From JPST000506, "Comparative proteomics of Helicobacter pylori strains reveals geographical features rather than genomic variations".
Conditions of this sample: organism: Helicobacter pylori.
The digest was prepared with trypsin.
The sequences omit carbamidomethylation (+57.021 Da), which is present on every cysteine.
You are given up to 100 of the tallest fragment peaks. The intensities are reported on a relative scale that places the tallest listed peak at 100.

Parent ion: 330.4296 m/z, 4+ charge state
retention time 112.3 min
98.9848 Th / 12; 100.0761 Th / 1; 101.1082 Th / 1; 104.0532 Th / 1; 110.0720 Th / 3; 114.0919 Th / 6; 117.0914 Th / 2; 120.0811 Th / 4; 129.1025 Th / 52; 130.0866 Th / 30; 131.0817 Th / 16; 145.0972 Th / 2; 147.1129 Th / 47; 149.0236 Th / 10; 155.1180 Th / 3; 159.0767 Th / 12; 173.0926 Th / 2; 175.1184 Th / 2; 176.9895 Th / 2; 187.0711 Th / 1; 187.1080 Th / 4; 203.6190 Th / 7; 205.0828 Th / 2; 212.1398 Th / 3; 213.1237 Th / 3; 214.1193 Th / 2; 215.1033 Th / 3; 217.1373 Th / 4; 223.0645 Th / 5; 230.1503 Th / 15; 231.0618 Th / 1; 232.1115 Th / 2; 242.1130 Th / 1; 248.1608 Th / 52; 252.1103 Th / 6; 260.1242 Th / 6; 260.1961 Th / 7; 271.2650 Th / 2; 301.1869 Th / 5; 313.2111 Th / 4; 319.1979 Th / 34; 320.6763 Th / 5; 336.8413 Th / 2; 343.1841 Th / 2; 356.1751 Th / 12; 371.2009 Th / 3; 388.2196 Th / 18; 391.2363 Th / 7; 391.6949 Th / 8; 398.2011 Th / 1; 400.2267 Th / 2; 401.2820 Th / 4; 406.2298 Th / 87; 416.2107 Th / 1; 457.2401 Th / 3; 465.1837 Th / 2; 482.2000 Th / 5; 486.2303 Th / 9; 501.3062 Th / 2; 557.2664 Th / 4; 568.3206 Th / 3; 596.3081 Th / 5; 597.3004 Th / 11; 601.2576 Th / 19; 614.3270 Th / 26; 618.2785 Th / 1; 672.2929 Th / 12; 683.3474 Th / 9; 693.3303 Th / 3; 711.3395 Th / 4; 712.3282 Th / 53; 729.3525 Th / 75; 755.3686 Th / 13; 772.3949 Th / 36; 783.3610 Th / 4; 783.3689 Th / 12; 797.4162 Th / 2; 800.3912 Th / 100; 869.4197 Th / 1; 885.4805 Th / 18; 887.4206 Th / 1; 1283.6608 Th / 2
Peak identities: 101.1082 -> a1; 129.1025 -> y1-H2O; 130.0866 -> y1-NH3; 131.0817 -> SA-CO internal; 145.0972 -> AT-CO internal; 147.1129 -> y1; 159.0767 -> SA internal; 173.0926 -> AT internal; 187.0711 -> DA internal; 187.1080 -> VD-CO internal; 203.6190 -> y4++; 215.1033 -> VD internal; 230.1503 -> y2-H2O; 231.0618 -> DD internal; 242.1130 -> SAT-H2O internal; 248.1608 -> y2; 260.1242 -> SAT internal; 301.1869 -> y3-H2O; 319.1979 -> y3; 356.1751 -> b6-H2O++; 371.2009 -> DRV internal; 388.2196 -> y4-H2O; 391.6949 -> b7-H2O++; 400.2267 -> b3; 406.2298 -> y4; 457.2401 -> b8++; 486.2303 -> DRVD internal; 501.3062 -> y5-H2O; 597.3004 -> b5-NH3; 614.3270 -> b5; 711.3395 -> b6-H2O; 712.3282 -> b6-NH3; 729.3525 -> b6; 772.3949 -> a7; 783.3610 -> b7-NH3; 800.3912 -> b7
Possible identities:
1. KDRVDDALSATK (confident)
Chemical formula: C54H95N17O21
Precursor mass error: +0.3 ppm
Explained intensity: 77%
Protein match: Chaperonin GroEL (groEL, P42383)
Residues whose order the peaks leave open: K1-R3, V4-D5